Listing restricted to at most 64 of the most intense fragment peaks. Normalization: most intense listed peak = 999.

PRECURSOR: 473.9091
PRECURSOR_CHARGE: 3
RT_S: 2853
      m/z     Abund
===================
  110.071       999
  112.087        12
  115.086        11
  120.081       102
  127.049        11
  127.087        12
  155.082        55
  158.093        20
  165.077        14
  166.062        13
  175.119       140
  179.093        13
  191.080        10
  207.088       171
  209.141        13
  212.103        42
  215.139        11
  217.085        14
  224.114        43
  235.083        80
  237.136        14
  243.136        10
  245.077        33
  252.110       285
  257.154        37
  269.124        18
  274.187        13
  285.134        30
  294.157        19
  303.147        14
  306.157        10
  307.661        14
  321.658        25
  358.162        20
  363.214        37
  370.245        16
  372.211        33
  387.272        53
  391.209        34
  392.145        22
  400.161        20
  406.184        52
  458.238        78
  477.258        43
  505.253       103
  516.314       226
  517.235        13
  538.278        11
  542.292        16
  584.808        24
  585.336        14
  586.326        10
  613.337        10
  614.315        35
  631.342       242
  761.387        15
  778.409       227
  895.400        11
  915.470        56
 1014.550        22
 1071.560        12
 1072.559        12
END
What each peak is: y1+ +R at 175.119; y2+ +V at 274.187; y3+ +L at 387.272; y4+ +E at 516.314; y5+ +N[Deamidated] at 631.342; y6+ +F at 778.409; y7+ +H at 915.470; y7++ at 458.238; y9+ +GV at 1071.560; y10++ +P at 584.808; b2+ +HN at 252.110; b4+ +PG at 406.184; b5+ +V at 505.253; b6++ +H at 321.658; y1-NH3+ at 158.093; y3-NH3+ at 370.245; y5-H2O+ at 613.337; y5-NH3+ at 614.315; y5-NH3++ at 307.661; y6-NH3+ at 761.387; b2-NH3+ at 235.083; a2+ at 224.114; a5+ at 477.258; internal-PG-CO at 127.087; internal-PG at 155.082; internal-VH-CO at 209.141; internal-NP at 212.103; internal-EL-CO at 215.139; internal-VH at 237.136; internal-EL at 243.136; internal-N[Deamidated]E at 245.077; internal-NPG at 269.124; internal-HF at 285.134; internal-GVH at 294.157; internal-N[Deamidated]EL at 358.162; internal-PGVH at 391.209; internal-FN[Deamidated]E at 392.145; internal-HFN[Deamidated] at 400.161; internal-PGVHF at 538.278; immonium H at 110.071; immonium R-NH3 at 112.087; immonium F at 120.081; y9+ iso1 at 1072.559
Putative peptide: HNPGVHFN[Deamidated]ELVR - 99%
Precursor mass error: -0.0 ppm | Bond coverage: 10 of 11 | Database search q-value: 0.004 | Source protein: Winged helix-turn-helix transcriptional regulator (FQA18_15905, A0A558G7F8) | Species: Haloferax volcanii | Precursor neutral mass: 1418.705 Da

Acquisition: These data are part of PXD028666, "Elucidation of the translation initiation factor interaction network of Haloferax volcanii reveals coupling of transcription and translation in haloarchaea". Biological source: Haloferax volcanii. Conditions of this sample: material: cytoplasmic extract, nickel affinity eluate; extract: His6-tag co-affinity isolation, tryptic digest. enzyme=trypsin. The mass spectrometer used was LTQ Orbitrap Velos, with HCD as the fragmentation method.